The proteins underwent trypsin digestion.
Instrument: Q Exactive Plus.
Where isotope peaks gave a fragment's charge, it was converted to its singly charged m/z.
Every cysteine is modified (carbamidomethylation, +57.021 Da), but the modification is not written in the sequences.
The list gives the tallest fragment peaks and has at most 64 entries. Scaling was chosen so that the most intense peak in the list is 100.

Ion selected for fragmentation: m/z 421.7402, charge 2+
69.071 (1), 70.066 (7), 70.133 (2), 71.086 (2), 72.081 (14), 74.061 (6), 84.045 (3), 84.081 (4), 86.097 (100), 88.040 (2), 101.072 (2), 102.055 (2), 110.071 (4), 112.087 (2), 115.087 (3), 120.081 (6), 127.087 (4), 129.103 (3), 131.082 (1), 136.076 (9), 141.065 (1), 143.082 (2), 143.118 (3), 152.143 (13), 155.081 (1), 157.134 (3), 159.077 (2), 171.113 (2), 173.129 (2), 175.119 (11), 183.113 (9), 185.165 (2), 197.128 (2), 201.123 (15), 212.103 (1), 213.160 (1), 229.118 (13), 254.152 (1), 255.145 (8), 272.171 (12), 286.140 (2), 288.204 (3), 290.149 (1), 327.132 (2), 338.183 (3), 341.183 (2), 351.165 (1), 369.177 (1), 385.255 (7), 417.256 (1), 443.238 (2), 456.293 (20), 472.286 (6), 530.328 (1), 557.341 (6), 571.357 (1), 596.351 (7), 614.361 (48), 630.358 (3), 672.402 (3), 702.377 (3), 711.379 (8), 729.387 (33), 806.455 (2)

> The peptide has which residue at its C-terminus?
Arginine, symbol R.

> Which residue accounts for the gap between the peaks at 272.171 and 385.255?
Peak-to-peak difference 113.084; matches leucine or isoleucine (L/I), residue mass 113.084.

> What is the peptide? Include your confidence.
LDGTALPR, 0.99

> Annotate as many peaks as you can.
70.066 = imm. P, 74.061 = imm. T, 86.097 = imm. L/I, 88.040 = imm. D, 112.087 = imm. R-NH3, 131.082 = internal GT-CO, 141.065 = internal GT-H2O, 159.077 = internal GT, 175.119 = y1, 201.123 = a2, 229.118 = b2, 255.145 = y2-NH3, 272.171 = y2, 286.140 = b3, 369.177 = b4-H2O, 385.255 = y3, 456.293 = y4, 557.341 = y5, 596.351 = y6-H2O, 614.361 = y6, 711.379 = y7-H2O, 729.387 = y7

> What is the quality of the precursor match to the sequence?
Calculation gives m/z 421.7402, hence an error of +0.1 ppm.

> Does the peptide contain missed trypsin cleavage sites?
The peptide contains none.